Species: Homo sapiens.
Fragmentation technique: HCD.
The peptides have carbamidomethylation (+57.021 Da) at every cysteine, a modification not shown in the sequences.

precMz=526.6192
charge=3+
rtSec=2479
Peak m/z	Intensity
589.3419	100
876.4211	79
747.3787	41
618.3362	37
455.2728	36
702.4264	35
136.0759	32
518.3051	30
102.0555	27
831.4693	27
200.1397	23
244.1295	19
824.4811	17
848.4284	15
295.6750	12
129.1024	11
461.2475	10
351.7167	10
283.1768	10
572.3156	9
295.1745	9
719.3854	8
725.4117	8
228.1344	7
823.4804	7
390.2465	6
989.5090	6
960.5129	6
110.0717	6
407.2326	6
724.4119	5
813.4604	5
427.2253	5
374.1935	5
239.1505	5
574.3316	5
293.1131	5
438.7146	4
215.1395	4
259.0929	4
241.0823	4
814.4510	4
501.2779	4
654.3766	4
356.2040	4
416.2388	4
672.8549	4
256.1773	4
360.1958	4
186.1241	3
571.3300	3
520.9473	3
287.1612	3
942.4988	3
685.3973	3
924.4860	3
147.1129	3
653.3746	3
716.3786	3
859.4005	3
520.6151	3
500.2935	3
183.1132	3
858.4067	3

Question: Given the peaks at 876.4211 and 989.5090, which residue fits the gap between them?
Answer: Peak-to-peak difference 113.0879; matches leucine or isoleucine (L/I), residue mass 113.0841.

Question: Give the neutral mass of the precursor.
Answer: 1576.836 Da [(m/z − 1.00728) × 3].

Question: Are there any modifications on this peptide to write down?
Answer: None.

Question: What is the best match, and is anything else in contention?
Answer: VRAQYEEIAQRSK
Chance of being right: 0.99

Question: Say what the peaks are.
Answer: 147.1129 y1+ | 390.2465 y3+ | 518.3051 y4+ | 589.3419 y5+ | 295.1745 y5++ | 702.4264 y6+ | 351.7167 y6++ | 831.4693 y7+ | 416.2388 y7++ | 960.5129 y8+ | 256.1773 b2+ | 455.2728 b4+ | 618.3362 b5+ | 747.3787 b6+ | 374.1935 b6++ | 876.4211 b7+ | 438.7146 b7++ | 989.5090 b8+ | 672.8549 b11++ | 129.1024 y1-H2O+ | 500.2935 y4-H2O+ | 501.2779 y4-NH3+ | 571.3300 y5-H2O+ | 572.3156 y5-NH3+ | 685.3973 y6-NH3+ | 813.4604 y7-H2O+ | 407.2326 y7-H2O++ | 942.4988 y8-H2O+ | 239.1505 b2-NH3+ | 858.4067 b7-H2O+ | 859.4005 b7-NH3+ | 719.3854 a6+ | 848.4284 a7+ | 520.6151 prec-H2O+++ | 520.9473 prec-NH3+++ | 241.0823 internal-EE-H2O | 259.0929 internal-EE | 293.1131 internal-YE | 356.2040 internal-RAQ | 102.0555 immonium E | 136.0759 immonium Y